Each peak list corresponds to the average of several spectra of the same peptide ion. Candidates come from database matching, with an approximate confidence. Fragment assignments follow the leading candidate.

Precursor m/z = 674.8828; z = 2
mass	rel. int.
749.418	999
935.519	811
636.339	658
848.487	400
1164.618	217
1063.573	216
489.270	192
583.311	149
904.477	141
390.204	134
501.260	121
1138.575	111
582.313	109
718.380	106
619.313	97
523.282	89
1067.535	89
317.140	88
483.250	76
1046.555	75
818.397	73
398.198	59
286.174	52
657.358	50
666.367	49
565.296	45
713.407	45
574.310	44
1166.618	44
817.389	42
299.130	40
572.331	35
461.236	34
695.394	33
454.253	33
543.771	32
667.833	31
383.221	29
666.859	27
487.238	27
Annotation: 286.17 is b3, 299.13 is internal TQS-H2O, 317.14 is internal TQS, 390.20 is y3, 483.25 is b5-H2O, 489.27 is y4, 501.26 is b5, 523.28 is y9-H2O++, 582.31 is b6-H2O, 619.31 is y5-NH3, 636.34 is y5, 666.37 is prec-NH3++, 666.86 is prec-NH3++ isotope, 695.39 is b7-H2O, 713.41 is b7, 749.42 is y6, 848.49 is y7, 935.52 is y8, 1046.56 is y9-NH3, 1063.57 is y9, 1164.62 is y10
Assignment: AITQSVIFVNTR [very high]
Modifications: none; Theoretical neutral mass: 1347.7510 Da; Intensity explained: 79%; Bonds covered: 8 of 11; Taxon: Zea mays

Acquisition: Taxonomy: Zea mays. Peptide fragmentation: CID.